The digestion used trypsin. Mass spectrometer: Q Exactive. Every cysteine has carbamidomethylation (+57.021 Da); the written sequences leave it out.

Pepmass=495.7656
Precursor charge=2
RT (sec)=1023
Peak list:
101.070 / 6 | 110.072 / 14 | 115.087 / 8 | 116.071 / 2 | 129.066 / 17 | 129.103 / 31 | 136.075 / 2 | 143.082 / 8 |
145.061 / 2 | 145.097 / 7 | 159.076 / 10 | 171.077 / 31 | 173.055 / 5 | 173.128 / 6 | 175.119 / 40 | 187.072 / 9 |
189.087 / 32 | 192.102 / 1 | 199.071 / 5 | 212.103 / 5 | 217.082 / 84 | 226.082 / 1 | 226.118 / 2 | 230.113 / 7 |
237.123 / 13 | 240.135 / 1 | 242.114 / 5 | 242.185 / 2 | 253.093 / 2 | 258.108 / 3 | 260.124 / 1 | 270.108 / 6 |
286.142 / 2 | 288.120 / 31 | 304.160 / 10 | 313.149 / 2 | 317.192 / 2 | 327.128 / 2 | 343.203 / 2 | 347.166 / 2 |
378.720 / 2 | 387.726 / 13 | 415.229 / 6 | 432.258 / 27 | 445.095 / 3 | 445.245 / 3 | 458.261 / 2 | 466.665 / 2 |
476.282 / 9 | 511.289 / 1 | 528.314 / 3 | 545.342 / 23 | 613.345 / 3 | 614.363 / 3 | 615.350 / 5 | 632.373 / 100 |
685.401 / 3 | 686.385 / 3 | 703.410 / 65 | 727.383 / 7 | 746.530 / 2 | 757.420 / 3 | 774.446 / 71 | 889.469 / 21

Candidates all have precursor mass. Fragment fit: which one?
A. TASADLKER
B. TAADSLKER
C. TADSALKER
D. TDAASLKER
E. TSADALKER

D; TDAASLKER.

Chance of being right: 99%
Assigned peaks:
mz,ion
632.373,y(5)
217.082,b(2)
774.446,y(7)
703.410,y(6)
175.119,y(1)
189.087,a(2)
288.120,b(3)
432.258,y(3)
545.342,y(4)
889.469,y(8)
387.726,y(7)^2+
304.160,y(2)
159.076,internal-AS
187.072,internal-DA
115.087,internal-AA-CO
143.082,internal-AA
230.113,internal-AAS
270.108,b(3)-H2O
415.229,y(3)-NH3
199.071,b(2)-H2O
212.103,internal-AAS-H2O
615.350,y(5)-NH3
528.314,y(4)-NH3
686.385,y(6)-NH3
258.108,internal-DAA
445.245,y(8)^2+
685.401,y(6)-H2O
614.363,y(5)-H2O
757.420,y(7)-NH3
343.203,y(6)-H2O^2+
242.185,internal-LK
378.720,y(7)-H2O^2+
458.261,internal-SLKE
260.124,a(3)